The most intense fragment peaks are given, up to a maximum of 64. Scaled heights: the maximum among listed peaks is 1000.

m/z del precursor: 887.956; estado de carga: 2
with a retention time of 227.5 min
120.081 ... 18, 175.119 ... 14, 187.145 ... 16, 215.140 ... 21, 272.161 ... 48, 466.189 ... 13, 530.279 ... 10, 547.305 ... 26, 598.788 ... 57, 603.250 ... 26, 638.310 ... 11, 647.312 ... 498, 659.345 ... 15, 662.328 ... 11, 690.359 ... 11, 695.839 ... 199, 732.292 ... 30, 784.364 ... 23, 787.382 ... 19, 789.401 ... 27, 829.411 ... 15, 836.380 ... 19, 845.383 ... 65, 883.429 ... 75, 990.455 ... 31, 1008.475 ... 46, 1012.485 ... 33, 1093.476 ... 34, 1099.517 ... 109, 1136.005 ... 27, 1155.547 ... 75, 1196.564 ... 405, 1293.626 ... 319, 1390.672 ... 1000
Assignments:
y12 1390.672
y11^2 647.312
y10 1196.564
y11 1293.626
y12^2 695.839
y9 1099.517
y7 883.429
y10^2 598.788
b3 272.161
y8 1012.485
y6 784.364
b2 215.140
imm(F) 120.081
a2 187.145
y1 175.119
y11-18^2 638.310
Peptide matches:
#1 TLGLPPPSEVTTMFER (confidence 99%)
Mods: none
Formula: C79H127N19O25S
Calculated monoisotopic mass: 1773.8971 Da
Explained intensity: 85%
Bond coverage: 10 of 15
Neutral mass: 1773.897 Da

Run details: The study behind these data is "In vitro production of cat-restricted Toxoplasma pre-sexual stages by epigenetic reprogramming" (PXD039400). Species listed for the study: Homo sapiens and Toxoplasma gondii RH. The sample: strain: RH AP2XII-1 mAID / AP2XI-2 mAID; material: infected human foreskin fibroblast cells; genotype: AP2XII-1 and AP2XI-2 conditional double knockdown (auxin-inducible degron); treatment: indole-3-acetic acid (AP2 depletion); time: 48 h; medium: DMEM with 10% fetal bovine serum. The peptides come from proteins digested with trypsin. The peptides were measured on Q Exactive HF.